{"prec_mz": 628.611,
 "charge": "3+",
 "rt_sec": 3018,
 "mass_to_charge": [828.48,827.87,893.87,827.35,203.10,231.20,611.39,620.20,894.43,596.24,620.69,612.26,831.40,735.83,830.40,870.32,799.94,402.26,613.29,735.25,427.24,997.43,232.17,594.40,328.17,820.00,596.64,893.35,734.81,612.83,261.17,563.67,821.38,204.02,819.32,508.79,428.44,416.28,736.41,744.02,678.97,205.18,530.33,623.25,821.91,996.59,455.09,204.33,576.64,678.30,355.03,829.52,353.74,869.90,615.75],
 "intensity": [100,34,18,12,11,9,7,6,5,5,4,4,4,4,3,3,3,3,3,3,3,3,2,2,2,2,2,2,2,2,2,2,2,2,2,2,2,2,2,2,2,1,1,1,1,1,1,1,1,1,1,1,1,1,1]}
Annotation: 827.35 is y15²⁺, 231.20 is b2, 830.40 is b8-NH3, 203.10 is a2
Best hit: VMGQNMVSESDMGKDKQ (probable, 90%)
Mods: none | Calculated mass: 1882.8223 Da | Matched intensity: 12% | Protein match: NAD-dependent epimerase/dehydratase domain-containing protein (AB1Y20_003681, A0AB34J5H8) | Position in protein: 348-364 | Stretches of unproven order: V1-M2, G3-Q17

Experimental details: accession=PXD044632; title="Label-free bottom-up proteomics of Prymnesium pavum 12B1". The specimen is from Prymnesium parvum. Sample conditions: strain: 12B1; material: lyophilized cell pellet; extract: tryptic peptides (urea/SDS lysate). Proteins were subjected to digestion with trypsin. Fragmentation was carried out by CID, with Orbitrap Fusion as the instrument. Fragment m/z values are accurate only to about 0.5.